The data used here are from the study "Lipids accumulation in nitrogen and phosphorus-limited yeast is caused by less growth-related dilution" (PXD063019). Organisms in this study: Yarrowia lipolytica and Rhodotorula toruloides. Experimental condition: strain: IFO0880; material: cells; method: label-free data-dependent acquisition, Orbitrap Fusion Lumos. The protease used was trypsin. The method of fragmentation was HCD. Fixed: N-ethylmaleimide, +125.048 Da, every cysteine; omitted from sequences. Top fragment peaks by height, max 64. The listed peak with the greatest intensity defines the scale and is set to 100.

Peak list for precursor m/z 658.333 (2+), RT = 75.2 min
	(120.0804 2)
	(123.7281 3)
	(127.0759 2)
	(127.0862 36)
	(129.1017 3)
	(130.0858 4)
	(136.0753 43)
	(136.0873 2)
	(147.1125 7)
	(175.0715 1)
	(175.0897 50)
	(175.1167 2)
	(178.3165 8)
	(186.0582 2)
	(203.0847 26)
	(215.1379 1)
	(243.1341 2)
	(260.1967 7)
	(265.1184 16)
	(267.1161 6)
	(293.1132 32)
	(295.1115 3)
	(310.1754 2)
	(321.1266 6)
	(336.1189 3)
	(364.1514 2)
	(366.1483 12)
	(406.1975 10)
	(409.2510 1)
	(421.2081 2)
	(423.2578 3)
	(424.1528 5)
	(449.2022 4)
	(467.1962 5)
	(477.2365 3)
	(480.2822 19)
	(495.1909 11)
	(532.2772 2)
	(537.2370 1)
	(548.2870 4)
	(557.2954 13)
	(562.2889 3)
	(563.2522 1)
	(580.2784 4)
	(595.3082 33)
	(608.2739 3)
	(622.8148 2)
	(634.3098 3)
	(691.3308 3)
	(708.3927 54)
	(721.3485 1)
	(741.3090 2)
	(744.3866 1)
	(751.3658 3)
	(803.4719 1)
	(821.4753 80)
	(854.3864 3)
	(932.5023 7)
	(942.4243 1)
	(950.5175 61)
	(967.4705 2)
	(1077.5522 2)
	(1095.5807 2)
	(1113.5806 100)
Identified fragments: y1 +K at 147.1125, y2 +L at 260.1967, y3 +Y at 423.2578, y4 +G at 480.2822, y5 +D at 595.3082, y6 +I at 708.3927, y7 +L at 821.4753, y8 +E at 950.5175, y9 +Y at 1113.5806, y9²⁺ at 557.2954, y10²⁺ +M at 622.8148, b2 +AM at 203.0847, b3 +Y at 366.1483, b4 +E at 495.1909, b5 +L at 608.2739, y1-H2O at 129.1017, y1-NH3 at 130.0858, y7-H2O at 803.4719, y8-H2O at 932.5023, y9-H2O at 1095.5807, y9-H2O²⁺ at 548.2870, a2 at 175.0897, a4 at 467.1962, a5 at 580.2784, int(EL-CO) at 215.1379, int(EL) at 243.1341, int(YE-CO) at 265.1184, int(MY-CO) at 267.1161, int(YE) at 293.1132, int(MY) at 295.1115, int(DGY) at 336.1189, int(YEL) at 406.1975, int(MYE) at 424.1528, int(IDGY) at 449.2022, int(MYEL) at 537.2370, imm(Y) at 136.0753
Proposed sequence: AMYELIDGYLK
Certainty: confident, 99%
Modified residues: none
Molecular formula: C61H94N12O18S
Taxon: Rhodotorula toruloides